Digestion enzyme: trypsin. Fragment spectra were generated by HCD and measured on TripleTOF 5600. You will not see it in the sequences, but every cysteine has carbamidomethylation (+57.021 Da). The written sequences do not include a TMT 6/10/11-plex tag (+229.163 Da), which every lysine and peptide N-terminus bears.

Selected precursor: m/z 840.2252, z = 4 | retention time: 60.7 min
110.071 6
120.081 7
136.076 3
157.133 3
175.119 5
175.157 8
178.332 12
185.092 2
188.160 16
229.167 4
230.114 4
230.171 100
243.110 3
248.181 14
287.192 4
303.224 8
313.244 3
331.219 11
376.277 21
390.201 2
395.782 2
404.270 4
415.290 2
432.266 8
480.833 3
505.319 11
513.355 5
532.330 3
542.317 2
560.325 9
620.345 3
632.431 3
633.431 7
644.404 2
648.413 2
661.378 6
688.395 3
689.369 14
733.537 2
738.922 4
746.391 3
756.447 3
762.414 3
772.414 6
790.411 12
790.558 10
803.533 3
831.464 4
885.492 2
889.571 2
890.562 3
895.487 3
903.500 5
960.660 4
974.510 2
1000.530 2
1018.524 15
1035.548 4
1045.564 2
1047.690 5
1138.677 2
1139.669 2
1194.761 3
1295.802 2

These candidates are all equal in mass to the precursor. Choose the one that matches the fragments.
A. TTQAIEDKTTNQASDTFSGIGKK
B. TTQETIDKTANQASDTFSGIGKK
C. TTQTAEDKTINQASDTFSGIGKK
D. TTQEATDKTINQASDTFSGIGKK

Answer: B (TTQETIDKTANQASDTFSGIGKK). Matched ions (b and y): 16 for A, 22 for B, 17 for C and 17 for D.

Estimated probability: 99%
Peaks accounted for:
  120.081 imm. F
  230.114 int TQ
  230.171 whole tag
  243.110 int NQ
  303.224 a1
  331.219 b1
  376.277 y1
  395.782 y3++
  404.270 a2
  415.290 int GK
  432.266 b2
  480.833 y5++
  532.330 a3
  542.317 b3-H2O
  560.325 b3
  648.413 y8++
  661.378 a4
  688.395 b8++
  689.369 b4
  733.537 y2
  738.922 b9++
  772.414 b5-H2O
  790.411 b5
  790.558 y3
  831.464 b11++
  885.492 b6-H2O
  895.487 b12++
  903.500 b6
  960.660 y5
  974.510 b14++
  1000.530 b7-H2O
  1018.524 b7
  1047.690 y6
  1194.761 y7
  1295.802 y8